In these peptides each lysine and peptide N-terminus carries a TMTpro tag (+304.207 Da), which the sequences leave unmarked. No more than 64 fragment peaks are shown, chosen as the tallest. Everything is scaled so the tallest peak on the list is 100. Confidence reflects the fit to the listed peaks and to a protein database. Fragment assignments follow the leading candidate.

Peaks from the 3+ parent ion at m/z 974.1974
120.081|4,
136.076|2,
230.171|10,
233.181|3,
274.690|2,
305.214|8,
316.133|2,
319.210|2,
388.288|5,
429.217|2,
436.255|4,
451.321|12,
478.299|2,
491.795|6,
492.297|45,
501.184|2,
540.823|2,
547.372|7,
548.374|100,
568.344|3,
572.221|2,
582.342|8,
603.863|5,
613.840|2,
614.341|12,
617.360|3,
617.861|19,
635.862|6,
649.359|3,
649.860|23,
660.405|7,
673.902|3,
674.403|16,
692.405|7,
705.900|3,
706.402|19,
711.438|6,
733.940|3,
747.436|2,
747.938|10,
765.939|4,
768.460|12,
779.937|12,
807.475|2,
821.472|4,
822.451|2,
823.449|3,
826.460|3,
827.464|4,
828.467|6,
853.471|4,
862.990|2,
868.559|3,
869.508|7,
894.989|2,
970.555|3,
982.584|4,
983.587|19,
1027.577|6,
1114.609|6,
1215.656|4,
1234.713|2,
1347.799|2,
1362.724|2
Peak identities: immonium F = 120.081; immonium Y = 136.076; y2(2+) = 274.690; tag ion = 305.214; PM(ox)A internal = 316.133; PM(ox)AI internal = 429.217; b1 = 436.255; y1 = 451.321; b3(2+) = 492.297; b4(2+) = 540.823; y2 = 548.374; b5(2+) = 614.341; b6(2+) = 649.860; b7(2+) = 706.402; y3 = 711.438; y4 = 768.460; b8(2+) = 779.937; b9(2+) = 853.471; b2 = 868.559; y5 = 869.508; b10-18(2+) = 894.989; y6 = 970.555; b3 = 983.587; y7 = 1027.577; y8 = 1114.609; y9 = 1215.656; b6-64 = 1234.713; b7-64 = 1347.799; y10 = 1362.724
Match: MKDPM(ox)AIFFTSGTTGYPK
Est. probability: 99%
Mods: oxidation on M5
Precursor mass error: +0.3 ppm
Intensity explained: 65%
Bonds covered: 17 of 17

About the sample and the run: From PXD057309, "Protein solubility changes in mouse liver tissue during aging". The sample originates from Mus musculus. The sample: run type: fraction series; material: liver; fraction: 15. Digest: trypsin. Spectra were recorded on Orbitrap Exploris 480 using HCD fragmentation.